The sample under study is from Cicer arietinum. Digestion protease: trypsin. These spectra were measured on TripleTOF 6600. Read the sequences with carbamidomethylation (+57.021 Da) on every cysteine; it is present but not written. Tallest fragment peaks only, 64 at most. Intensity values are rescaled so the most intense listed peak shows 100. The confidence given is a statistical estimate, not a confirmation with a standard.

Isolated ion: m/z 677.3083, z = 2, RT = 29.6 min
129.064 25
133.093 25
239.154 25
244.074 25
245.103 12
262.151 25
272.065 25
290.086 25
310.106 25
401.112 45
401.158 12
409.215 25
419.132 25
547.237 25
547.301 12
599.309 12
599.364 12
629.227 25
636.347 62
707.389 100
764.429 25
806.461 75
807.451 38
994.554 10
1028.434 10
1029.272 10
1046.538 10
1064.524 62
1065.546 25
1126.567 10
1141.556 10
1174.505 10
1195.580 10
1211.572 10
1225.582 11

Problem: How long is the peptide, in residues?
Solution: A total of 11 residues.

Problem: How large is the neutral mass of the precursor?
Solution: Using (m/z − 1.00728) × 2, the mass is 1352.602 Da.

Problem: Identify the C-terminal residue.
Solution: Arginine (R).

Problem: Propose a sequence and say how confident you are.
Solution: ECEEVANLFSR
Assignment confidence: near certain, 99%

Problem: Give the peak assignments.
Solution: 262.151 y2+, 272.065 b2-H2O+, 290.086 b2+, 401.112 b3-H2O+, 409.215 y3+, 629.227 b5-H2O+, 636.347 y5+, 707.389 y6+, 806.461 y7+, 1046.538 y9-H2O+, 1064.524 y9+

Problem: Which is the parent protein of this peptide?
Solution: mRNA-decapping enzyme-like protein (LOC101500373, A0A1S2XFF9), residues 122 to 132.

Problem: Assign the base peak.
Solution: The signal at m/z 707.389 corresponds to y6+, namely the last 6 residues (ANLFSR), charge 1+.

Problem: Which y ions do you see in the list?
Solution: y2, y3, y5, y6, y7 and y9.

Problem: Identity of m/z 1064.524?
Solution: The identity of the m/z 1064.524 peak is y9+: the last 9 residues (EEVANLFSR), charge 1+.